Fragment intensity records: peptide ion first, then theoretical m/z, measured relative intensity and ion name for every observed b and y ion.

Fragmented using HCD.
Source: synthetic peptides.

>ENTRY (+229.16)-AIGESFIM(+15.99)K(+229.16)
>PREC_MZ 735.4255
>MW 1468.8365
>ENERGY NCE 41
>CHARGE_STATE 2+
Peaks
301.207 / 100% b1
834.456 / 51% b6
600.355 / 46% b4
414.291 / 43% b2
687.387 / 42% b5
376.276 / 38% y1
947.540 / 32% b7
471.313 / 19% b3
523.311 / 6% y2
636.395 / 2% y3
1094.575 / 2% b8

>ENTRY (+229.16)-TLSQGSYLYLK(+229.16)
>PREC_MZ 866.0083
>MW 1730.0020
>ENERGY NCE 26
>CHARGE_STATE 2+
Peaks
376.276 / 100% y1
444.302 / 61% b2
489.360 / 59% y2
652.423 / 58% y3
331.218 / 53% b1
1072.624 / 53% y7
1079.593 / 51% b8
1287.715 / 47% y9
1242.657 / 42% b9
659.393 / 41% b4
1355.741 / 39% b10
531.334 / 38% b3
966.509 / 36% b7
765.507 / 32% y4
1400.799 / 29% y10
803.446 / 26% b6
1200.683 / 24% y8
928.570 / 22% y5
716.414 / 18% b5
1015.603 / 17% y6

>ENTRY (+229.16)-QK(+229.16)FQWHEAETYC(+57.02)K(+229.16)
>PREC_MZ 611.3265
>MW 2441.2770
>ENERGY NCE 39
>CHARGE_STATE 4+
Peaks
495.810 / 100% b4++
536.306 / 84% y2
588.850 / 72% b5++
481.603 / 54% b7+++
376.276 / 44% y1
699.370 / 33% y3
438.589 / 28% b6+++
657.380 / 28% b6++
505.282 / 26% b8+++
800.417 / 24% y4
721.901 / 20% b7++
431.781 / 17% b3++
548.296 / 12% b9+++
757.419 / 11% b8++
929.460 / 11% y5
358.247 / 9% b2++
1000.497 / 8% y6
821.941 / 6% b9++
990.614 / 5% b4
268.657 / 4% y2++
1129.540 / 3% y7
120.081 / 2% immonium F
715.487 / 2% b2

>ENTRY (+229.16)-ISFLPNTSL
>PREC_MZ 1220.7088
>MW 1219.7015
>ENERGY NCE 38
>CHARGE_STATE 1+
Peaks
577.355 / 100% b3
430.286 / 87% b2
690.439 / 42% b4
343.254 / 37% b1
531.277 / 6% y5
901.534 / 4% b6
219.134 / 2% y2
320.182 / 1% y3
644.361 / 1% y6

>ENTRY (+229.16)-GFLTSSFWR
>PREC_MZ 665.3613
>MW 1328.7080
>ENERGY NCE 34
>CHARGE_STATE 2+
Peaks
175.119 / 100% y1
969.524 / 68% b7
822.456 / 64% b6
547.344 / 34% b3
434.260 / 33% b2
1155.604 / 27% b8
783.378 / 23% y6
896.462 / 23% y7
287.192 / 22% b1
648.392 / 21% b4
735.424 / 21% b5
1043.531 / 19% y8
361.198 / 10% y2
682.331 / 10% y5
595.299 / 8% y4
508.267 / 4% y3

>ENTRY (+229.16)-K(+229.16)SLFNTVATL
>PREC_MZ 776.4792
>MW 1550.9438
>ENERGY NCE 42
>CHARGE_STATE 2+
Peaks
524.831 / 100% b5++
575.355 / 58% b6++
624.889 / 12% b7++
1048.656 / 11% b5
233.150 / 10% y2
587.428 / 8% b1
674.460 / 6% b2
787.544 / 6% b3
660.408 / 5% b8++
934.613 / 5% b4
132.102 / 4% y1
1149.703 / 4% b6
1248.772 / 1% b7

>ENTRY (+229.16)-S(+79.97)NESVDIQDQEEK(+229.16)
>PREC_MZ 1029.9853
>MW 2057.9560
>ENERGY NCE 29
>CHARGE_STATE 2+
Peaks
762.419 / 100% y4
376.276 / 82% y1
1118.589 / 55% y7
941.381 / 52% b6
397.169 / 50% b1
505.318 / 50% y2
640.254 / 39% b3
1005.505 / 38% y6
877.446 / 33% y5
1233.616 / 30% y8
634.361 / 23% y3
1297.551 / 17% b9
1419.716 / 16% y10
1054.466 / 15% b7
1332.684 / 11% y9
826.355 / 10% b5
1182.524 / 10% b8
1662.802 / 10% y12
511.211 / 8% b2
727.286 / 7% b4
1548.759 / 4% y11
1554.652 / 2% b11
1683.695 / 2% b12

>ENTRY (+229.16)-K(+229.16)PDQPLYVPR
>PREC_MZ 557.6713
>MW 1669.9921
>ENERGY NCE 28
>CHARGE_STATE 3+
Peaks
400.258 / 100% b3++
294.218 / 19% b1++
464.287 / 17% b4++
872.499 / 14% y7
569.355 / 8% b6++
650.887 / 7% b7++
700.421 / 7% b8++
175.119 / 6% y1
744.440 / 6% y6
534.303 / 4% y4
542.793 / 4% y9++
587.428 / 4% b1
1084.579 / 4% y9
272.172 / 3% y2
372.724 / 2% y6++
512.813 / 2% b5++
748.948 / 2% b9++
371.240 / 1% y3

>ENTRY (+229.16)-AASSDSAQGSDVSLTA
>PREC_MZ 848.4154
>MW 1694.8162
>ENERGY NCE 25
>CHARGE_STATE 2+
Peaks
819.405 / 100% b7
947.463 / 98% b8
1305.612 / 62% b12
1206.544 / 56% b11
191.103 / 48% y2
748.367 / 30% b6
661.335 / 28% b5
948.463 / 25% y10
1091.517 / 24% b10
1392.644 / 24% b13
1004.485 / 21% b9
391.219 / 11% y4
304.187 / 10% y3
372.244 / 8% b2
1505.728 / 8% b14
301.207 / 7% b1
459.276 / 7% b3
749.368 / 7% y8
877.426 / 3% y9

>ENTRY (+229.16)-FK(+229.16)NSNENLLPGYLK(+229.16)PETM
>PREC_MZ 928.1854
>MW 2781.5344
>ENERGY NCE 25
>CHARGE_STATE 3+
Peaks
759.938 / 100% b9++
703.396 / 41% b8++
632.844 / 27% y9++
1264.681 / 21% y9
646.854 / 10% b7++
689.386 / 9% y10++
477.201 / 5% y4
745.928 / 4% y11++
589.832 / 3% b6++
834.459 / 3% y5
918.506 / 3% b12++
947.543 / 3% y6
1153.677 / 3% b14++
1518.868 / 3% b9
836.975 / 2% b11++
975.048 / 2% b13++
1167.628 / 2% y8
808.464 / 1% b10++
1377.765 / 1% y10
1405.784 / 1% b8

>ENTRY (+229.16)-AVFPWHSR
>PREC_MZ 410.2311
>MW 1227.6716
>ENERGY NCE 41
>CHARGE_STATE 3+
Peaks
400.276 / 100% b2
301.207 / 92% b1
547.344 / 36% b3
399.210 / 32% y3
175.119 / 29% y1
262.151 / 21% y2
585.289 / 17% y4
682.342 / 9% y5
200.109 / 5% y3++

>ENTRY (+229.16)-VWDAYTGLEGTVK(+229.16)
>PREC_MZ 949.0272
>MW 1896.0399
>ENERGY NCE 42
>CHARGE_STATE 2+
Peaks
630.345 / 100% b3
329.239 / 71% b1
376.276 / 64% y1
701.382 / 34% b4
633.413 / 28% y4
475.344 / 23% y2
515.318 / 17% b2
762.456 / 13% y5
864.445 / 12% b5
1022.514 / 11% b7
576.392 / 10% y3
932.561 / 10% y7
1033.609 / 8% y8
965.493 / 6% b6
1267.710 / 5% y10
1135.599 / 4% b8
1196.672 / 4% y9
875.540 / 3% y6
1264.641 / 2% b9
1568.816 / 2% y12

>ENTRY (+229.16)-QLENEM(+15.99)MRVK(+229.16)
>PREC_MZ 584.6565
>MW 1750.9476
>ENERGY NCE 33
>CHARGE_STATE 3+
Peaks
376.276 / 100% y1
475.344 / 80% y2
600.355 / 68% b3
843.441 / 58% b5
358.229 / 57% b1
455.264 / 44% y5++
697.870 / 44% y9++
576.807 / 38% y7++
714.398 / 35% b4
381.747 / 30% y4++
471.313 / 28% b2
639.313 / 20% b8++
641.328 / 10% y8++
990.476 / 6% b6
316.226 / 5% y3++